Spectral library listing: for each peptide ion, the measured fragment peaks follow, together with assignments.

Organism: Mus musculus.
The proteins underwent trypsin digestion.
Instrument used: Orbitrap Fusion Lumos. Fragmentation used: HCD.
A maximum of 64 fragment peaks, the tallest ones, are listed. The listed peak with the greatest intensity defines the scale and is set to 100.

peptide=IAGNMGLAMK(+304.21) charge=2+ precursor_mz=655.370
110.071 32;
157.134 11 (a2);
159.092 5;
172.072 7 (int GN);
175.119 7;
178.256 10;
178.266 10;
185.129 18 (b2);
223.144 5;
223.155 7;
230.171 22;
232.177 7;
242.150 9 (b3);
243.109 18 (int AGN);
246.091 7 (int NM);
251.151 8;
298.152 10;
302.154 5 (int MGL);
303.112 9 (int GNM);
305.215 50 (whole tag);
311.172 11;
323.226 7;
343.107 13;
350.219 10;
356.193 11 (b4);
374.149 8 (int AGNM);
388.288 14;
394.209 9;
411.236 11;
414.144 11;
418.298 9;
433.274 9;
434.258 6;
442.212 10;
451.321 83 (y1);
456.192 8;
470.207 6 (b5-NH3);
482.207 5;
487.233 5 (b5);
499.234 17;
527.229 26 (b6-NH3);
546.357 9;
582.361 79 (y2);
598.269 9;
605.388 7;
612.317 5;
617.397 7;
640.311 6 (b7-NH3);
644.353 20;
653.398 100 (y3);
660.426 5;
693.448 5;
746.435 6;
764.484 8;
766.483 22 (y4);
823.504 61 (y5);
859.523 9;
877.565 5;
954.546 14 (y6);
1149.705 18;
1150.701 25;
1152.710 13;
1153.720 15;
1155.719 20
Reliability: almost certain

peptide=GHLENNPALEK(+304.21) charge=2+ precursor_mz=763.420
110.071 8 (Imm-H);
166.359 5;
167.092 18 (a2);
169.688 4;
173.128 14;
175.156 4;
178.061 24;
178.258 32;
178.267 9;
195.088 100 (b2);
197.410 4;
201.123 5;
210.025 8;
229.755 4;
230.170 42;
251.150 8 (int HL);
282.181 6 (int PAL);
290.161 8 (b3-H2O);
304.210 5;
305.214 24 (whole tag);
308.172 44 (b3);
308.313 5;
330.141 7;
368.118 5;
388.287 26;
437.214 18 (b4);
450.316 5;
451.320 68 (y1);
498.856 6;
503.825 6;
503.870 5;
551.257 12 (b5);
555.876 7;
562.352 8 (y2-H2O);
575.390 5;
580.364 41 (y2);
612.904 11;
620.280 9;
637.308 6 (a6);
648.274 17 (b6-NH3);
663.426 22;
665.299 14 (b6);
693.447 26 (y3);
726.496 7;
745.897 7;
754.969 14;
861.537 83 (y5);
883.620 9;
956.635 5;
973.138 6;
975.582 8 (y6);
1067.671 5;
1075.642 19;
1089.621 7 (y7);
1296.790 11;
1325.828 9;
1336.796 6;
1351.808 9;
1353.813 12;
1365.813 14;
1367.834 7;
1368.833 20;
1369.837 30;
1370.839 39
Reliability: almost certain